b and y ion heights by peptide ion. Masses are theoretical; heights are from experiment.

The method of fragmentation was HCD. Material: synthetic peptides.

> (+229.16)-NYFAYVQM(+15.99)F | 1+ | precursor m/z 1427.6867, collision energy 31
313.12; 20 "y2"
344.21; 160 "b1"
507.28; 260 "b2"
654.34; 480 "b3"
725.38; 750 "b4"
888.45; 1000 "b5"
987.51; 600 "b6"
1115.57; 310 "b7"
1262.61; 20 "b8"

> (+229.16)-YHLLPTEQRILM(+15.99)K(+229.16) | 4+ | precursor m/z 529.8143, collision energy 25
265.65; 50 "b2++"
322.19; 340 "b3++"
378.73; 280 "b4++"
454.27; 470 "y9+++"
491.96; 40 "y10+++"
517.32; 30 "y6++"
529.65; 70 "y11+++"
581.84; 40 "y7++"
632.37; 70 "y8++"
643.38; 180 "b3"
680.89; 1000 "y9++"
737.44; 60 "y10++"
756.46; 170 "b4"

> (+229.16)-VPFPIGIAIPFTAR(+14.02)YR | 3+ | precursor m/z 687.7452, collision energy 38
175.12; 120 "y1"
329.24; 830 "b1"
338.18; 40 "y2"
340.70; 20 "y5++"
426.29; 30 "b2"
462.76; 510 "y7++"
519.30; 90 "y8++"
554.82; 70 "y9++"
573.36; 630 "b3"
579.34; 20 "y4"
611.36; 30 "y10++"
639.87; 90 "y11++"
680.38; 30 "y5"
696.41; 120 "y12++"
744.94; 460 "y13++"
783.50; 110 "b5"
818.47; 90 "y14++"
827.45; 40 "y6"
840.52; 650 "b6"
867.00; 1000 "y15++"
924.51; 590 "y7"
1024.64; 230 "b8"
1037.59; 50 "y8"
1108.63; 80 "y9"
1137.72; 40 "b9"
1221.71; 10 "y10"
1278.73; 50 "y11"
1391.82; 10 "y12"
1488.87; 40 "y13"

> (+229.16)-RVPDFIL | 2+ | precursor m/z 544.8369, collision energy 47
132.10; 30 "y1"
245.19; 10 "y2"
349.21; 1000 "b4++"
386.27; 80 "b1"
422.75; 30 "b5++"
485.34; 20 "b2"
582.39; 10 "b3"
697.42; 200 "b4"
844.49; 20 "b5"

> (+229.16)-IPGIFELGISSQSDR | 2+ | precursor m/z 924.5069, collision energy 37
175.12; 260 "y1"
290.15; 20 "y2"
343.25; 1000 "b1"
377.18; 30 "y3"
440.31; 20 "b2"
497.33; 60 "b3"
505.24; 20 "y4"
592.27; 40 "y5"
610.41; 70 "b4"
679.30; 90 "y6"
753.38; 40 "y14++"
757.48; 30 "b5"
792.38; 40 "y7"
849.41; 170 "y8"
886.52; 80 "b6"
962.49; 170 "y9"
999.61; 30 "b7"
1056.63; 50 "b8"
1091.53; 80 "y10"
1169.71; 20 "b9"
1238.60; 130 "y11"
1256.75; 10 "b10"
1351.69; 20 "y12"
1408.71; 60 "y13"
1505.76; 800 "y14"
1673.89; 20 "b14"

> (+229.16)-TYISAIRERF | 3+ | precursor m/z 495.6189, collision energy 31
166.09; 30 "y1"
304.17; 20 "y4++"
322.19; 70 "y2"
331.22; 70 "b1"
360.71; 30 "y5++"
451.23; 70 "y3"
494.28; 580 "b2"
496.29; 1000 "y8++"
517.81; 60 "b7++"
577.82; 80 "y9++"
582.33; 100 "b8++"
607.37; 210 "b3"
694.40; 170 "b4"
720.42; 30 "y5"
765.43; 150 "b5"
878.48; 30 "y7"